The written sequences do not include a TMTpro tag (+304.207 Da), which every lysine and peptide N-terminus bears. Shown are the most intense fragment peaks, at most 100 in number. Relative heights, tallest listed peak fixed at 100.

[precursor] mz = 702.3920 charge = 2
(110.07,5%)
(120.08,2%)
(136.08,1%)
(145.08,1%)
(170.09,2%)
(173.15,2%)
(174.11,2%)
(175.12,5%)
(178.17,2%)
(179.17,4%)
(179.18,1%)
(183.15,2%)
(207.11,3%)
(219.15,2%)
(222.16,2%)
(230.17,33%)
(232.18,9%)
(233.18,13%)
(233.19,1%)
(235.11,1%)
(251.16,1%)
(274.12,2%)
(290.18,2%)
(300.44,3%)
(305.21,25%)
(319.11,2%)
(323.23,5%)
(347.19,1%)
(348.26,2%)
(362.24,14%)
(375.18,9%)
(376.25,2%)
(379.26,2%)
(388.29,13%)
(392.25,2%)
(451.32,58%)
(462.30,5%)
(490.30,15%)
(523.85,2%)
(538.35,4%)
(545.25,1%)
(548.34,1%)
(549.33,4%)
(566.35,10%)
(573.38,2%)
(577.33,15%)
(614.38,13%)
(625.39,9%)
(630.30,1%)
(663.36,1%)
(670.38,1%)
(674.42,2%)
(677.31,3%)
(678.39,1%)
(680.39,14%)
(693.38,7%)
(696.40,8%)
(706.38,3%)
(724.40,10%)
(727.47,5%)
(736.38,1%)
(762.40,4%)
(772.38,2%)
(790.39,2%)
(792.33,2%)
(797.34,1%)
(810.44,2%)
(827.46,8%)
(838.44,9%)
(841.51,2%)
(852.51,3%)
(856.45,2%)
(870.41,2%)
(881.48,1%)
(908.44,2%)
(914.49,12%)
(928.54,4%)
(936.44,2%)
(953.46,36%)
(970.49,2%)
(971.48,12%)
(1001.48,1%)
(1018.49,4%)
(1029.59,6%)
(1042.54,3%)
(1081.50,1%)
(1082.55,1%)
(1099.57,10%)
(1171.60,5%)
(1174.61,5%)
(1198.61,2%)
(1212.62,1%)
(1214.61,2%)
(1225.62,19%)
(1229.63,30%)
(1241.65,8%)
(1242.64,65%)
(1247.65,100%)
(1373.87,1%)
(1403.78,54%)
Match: GQSFNDK (prob. 0.99)
Chemical formula: C49[13C]14H100N12[15N]4O19; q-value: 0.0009; Source protein: Isoform 2 of Disks large homolog 1 (DLG1, Q12959-2); Residues: 668-674; Neutral mass: 1402.769 Da; Residues whose order the peaks leave open: none
Ion assignments: 451.32 [y1], 566.35 [y2], 680.39 [y3], 827.46 [y4], 914.49 [y5], 1042.54 [y6], 362.24 [b1], 490.30 [b2], 577.33 [b3], 724.40 [b4], 838.44 [b5], 953.46 [b6], 548.34 [y2-H2O], 663.36 [y3-NH3], 706.38 [b4-H2O], 936.44 [b6-NH3], 462.30 [a2], 549.33 [a3], 696.40 [a4], 810.44 [a5], 693.38 [precursor-H2O^2+], 1403.78 [precursor], 120.08 [F immonium], 305.21 [cleaved tag]

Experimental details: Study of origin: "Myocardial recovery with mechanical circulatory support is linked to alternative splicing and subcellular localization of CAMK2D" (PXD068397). Sample source (organism): Homo sapiens. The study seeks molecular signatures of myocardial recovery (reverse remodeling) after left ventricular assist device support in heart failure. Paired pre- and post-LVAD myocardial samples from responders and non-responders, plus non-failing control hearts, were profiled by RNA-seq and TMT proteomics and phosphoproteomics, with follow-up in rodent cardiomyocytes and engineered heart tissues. Proteolysis was carried out with trypsin. Analysis was carried out on Q Exactive HF-X. The software merged each recognised isotope cluster into one peak at charge 1.